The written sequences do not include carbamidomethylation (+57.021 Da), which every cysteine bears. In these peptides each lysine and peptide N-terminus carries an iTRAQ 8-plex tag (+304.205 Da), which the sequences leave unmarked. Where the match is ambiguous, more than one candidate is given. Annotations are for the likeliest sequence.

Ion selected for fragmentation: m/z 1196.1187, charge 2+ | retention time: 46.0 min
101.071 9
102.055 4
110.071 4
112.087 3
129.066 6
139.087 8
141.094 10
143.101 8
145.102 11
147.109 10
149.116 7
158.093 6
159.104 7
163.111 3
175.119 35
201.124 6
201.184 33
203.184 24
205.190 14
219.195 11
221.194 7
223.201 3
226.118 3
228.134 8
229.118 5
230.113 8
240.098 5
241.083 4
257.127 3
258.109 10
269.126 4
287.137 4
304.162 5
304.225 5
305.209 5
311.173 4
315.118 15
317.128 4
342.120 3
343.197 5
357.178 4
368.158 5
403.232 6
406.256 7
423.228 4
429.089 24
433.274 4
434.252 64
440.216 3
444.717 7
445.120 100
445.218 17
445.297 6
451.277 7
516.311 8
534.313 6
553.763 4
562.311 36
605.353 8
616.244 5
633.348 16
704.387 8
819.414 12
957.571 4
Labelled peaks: Imm-Q at 101.071 | Imm-E at 102.055 | Imm-R-17 at 112.087 | y1-17 at 158.093 | y1 at 175.119 | internal GAQ at 257.127 | internal AAD at 258.109 | y2-17 at 287.137 | y2 at 304.162 | tag ion at 305.209 | internal TQL at 343.197 | internal QEV at 357.178 | y3 at 403.232 | a1 at 406.256 | b1 at 434.252 | y4 at 516.311 | a2 at 534.313 | b2 at 562.311 | a3 at 605.353 | b3 at 633.348 | b4 at 704.387 | b5 at 819.414 | y8 at 957.571
Matches: {"EQAADTEGAQEVTQLLVER": "very strong"}
Mods: only the fixed ones | Molecular formula: C93[13C]7H167N28[15N]O38 | Matched intensity: 39% | Protein: AP-3 complex subunit delta-1 (Ap3d1, F7F0K5) | Observed mass: 2390.223 Da

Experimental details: The sample was obtained from Rattus rattus. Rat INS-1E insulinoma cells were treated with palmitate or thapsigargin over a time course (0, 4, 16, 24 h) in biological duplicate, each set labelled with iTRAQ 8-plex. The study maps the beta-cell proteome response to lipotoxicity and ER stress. Conditions of this sample: material: INS-1E insulinoma cells; strain: INS-1E. Protein digestion was performed with trypsin. Mass spectrometer: LTQ Orbitrap Velos. Fragmentation method: HCD.